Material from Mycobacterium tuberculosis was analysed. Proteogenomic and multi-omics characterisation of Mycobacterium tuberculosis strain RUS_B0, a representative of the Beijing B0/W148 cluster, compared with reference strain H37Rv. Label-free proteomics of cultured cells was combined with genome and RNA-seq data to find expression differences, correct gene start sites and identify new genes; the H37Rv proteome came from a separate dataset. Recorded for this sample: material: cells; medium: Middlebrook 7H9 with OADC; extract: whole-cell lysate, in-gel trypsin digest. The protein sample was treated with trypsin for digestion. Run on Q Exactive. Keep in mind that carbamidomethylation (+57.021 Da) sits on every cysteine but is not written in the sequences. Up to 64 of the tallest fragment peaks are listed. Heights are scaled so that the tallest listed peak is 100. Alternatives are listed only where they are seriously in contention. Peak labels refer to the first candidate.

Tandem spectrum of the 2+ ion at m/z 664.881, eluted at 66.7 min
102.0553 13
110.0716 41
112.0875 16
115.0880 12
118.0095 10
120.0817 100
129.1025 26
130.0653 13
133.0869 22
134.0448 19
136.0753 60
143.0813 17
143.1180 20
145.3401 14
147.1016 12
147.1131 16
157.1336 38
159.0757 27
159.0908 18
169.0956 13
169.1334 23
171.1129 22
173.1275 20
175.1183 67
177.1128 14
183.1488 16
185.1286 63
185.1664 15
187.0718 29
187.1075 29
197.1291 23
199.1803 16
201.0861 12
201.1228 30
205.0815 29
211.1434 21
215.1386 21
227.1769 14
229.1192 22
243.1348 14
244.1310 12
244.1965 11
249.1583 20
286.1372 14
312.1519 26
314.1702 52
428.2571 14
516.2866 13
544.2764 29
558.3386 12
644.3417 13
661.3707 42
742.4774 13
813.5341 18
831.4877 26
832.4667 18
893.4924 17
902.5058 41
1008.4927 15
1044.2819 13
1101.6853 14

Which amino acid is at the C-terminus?
Arginine [R].

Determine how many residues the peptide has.
It contains 12 residues.

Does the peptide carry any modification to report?
Modifications to report: none.

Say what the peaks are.
175.1183 y1 +R, 661.3707 y5, 831.4877 y7 +GL, 902.5058 y8 +A, 185.1286 b2 +LA, 314.1702 b3 +E, 644.3417 y5-NH3, 157.1336 a2, 102.0553 imm E, 112.0875 imm R-NH3, 120.0817 imm F

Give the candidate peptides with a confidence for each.
LAELAGLPLFER, high

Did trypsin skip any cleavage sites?
No.

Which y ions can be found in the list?
y1, y5, y7 and y8.